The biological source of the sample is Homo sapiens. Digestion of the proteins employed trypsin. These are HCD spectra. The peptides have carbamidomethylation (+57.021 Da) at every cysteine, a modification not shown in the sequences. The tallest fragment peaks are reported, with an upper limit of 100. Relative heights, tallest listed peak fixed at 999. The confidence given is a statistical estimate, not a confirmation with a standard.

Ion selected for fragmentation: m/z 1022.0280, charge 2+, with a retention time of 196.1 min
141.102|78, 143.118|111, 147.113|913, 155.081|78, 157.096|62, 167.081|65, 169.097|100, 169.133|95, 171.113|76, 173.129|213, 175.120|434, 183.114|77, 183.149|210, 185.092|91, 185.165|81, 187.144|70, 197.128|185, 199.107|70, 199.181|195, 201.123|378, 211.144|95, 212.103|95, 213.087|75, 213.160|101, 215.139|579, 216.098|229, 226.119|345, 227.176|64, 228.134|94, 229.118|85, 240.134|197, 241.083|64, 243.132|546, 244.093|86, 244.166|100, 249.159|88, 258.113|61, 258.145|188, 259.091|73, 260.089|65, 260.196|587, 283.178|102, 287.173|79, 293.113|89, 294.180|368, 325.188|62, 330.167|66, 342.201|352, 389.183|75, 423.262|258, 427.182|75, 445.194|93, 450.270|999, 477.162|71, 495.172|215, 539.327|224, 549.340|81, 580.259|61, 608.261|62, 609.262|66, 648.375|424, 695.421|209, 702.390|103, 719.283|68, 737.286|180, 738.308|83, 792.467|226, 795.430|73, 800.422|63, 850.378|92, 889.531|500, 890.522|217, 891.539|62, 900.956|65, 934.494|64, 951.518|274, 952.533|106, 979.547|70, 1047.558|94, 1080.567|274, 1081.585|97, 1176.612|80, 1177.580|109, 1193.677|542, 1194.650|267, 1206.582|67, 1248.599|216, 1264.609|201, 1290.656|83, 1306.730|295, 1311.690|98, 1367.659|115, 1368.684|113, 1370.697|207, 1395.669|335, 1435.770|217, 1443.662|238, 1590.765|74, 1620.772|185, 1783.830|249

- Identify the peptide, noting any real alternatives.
  LESDYEILERFPGAYLK, very high

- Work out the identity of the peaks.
  - 147.113: y1
- 260.196: y2
- 215.139: a2
- 243.132: b2
- 1193.677: y10
- 648.375: y6
- 226.119: internal-PGA
- 1395.669: b11
- 1306.730: y11
- 1080.567: y9
- 951.518: y8
- 423.262: y3
- 1783.830: b15
- 1435.770: y12
- 1248.599: b10
- 495.172: internal-ESDY
- 1620.772: b14
- 737.286: b6
- 445.194: b4
- 850.378: b7
- 1176.612: y10-NH3
- 427.182: b4-H2O
- 795.430: y7
- 719.283: b6-H2O
- 330.167: b3
- 900.956: y15(2+)
- 934.494: y8-NH3
- 608.261: b5
- 580.259: a5

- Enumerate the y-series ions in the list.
  y1, y2, y3, y6, y7, y8, y9, y10, y11, y12 and y15.

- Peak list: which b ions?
  b2, b3, b4, b5, b6, b7, b10, b11, b14 and b15.

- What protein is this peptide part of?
  Isoleucine--tRNA ligase, cytoplasmic (IARS1, P41252), residues 269 to 285.